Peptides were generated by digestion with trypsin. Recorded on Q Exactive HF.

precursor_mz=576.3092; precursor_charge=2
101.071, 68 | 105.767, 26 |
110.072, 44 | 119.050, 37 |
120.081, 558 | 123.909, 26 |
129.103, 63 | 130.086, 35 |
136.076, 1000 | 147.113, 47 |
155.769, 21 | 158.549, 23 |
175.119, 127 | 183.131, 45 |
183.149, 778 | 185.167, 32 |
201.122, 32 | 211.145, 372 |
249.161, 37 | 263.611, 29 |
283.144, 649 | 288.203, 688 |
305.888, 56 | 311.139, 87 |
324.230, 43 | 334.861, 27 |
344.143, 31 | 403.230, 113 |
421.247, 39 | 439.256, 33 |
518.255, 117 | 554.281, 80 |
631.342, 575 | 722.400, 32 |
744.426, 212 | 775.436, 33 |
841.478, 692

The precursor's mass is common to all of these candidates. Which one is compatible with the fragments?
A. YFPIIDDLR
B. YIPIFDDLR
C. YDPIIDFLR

YFPIIDDLR, listed as A.

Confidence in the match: 99%
Matched peaks:
175.119	y(1) +R
288.203	y(2) +L
403.230	y(3) +D
518.255	y(4) +D
631.342	y(5) +I
744.426	y(6) +I
841.478	y(7) +P
421.247	y(7)(2+)
311.139	b(2) +YF
283.144	a(2)
183.149	int(PI-CO)
211.145	int(PI)
324.230	int(PII)
344.143	int(IDD)
439.256	int(PIID)
554.281	int(PIIDD)
120.081	immonium F
136.076	immonium Y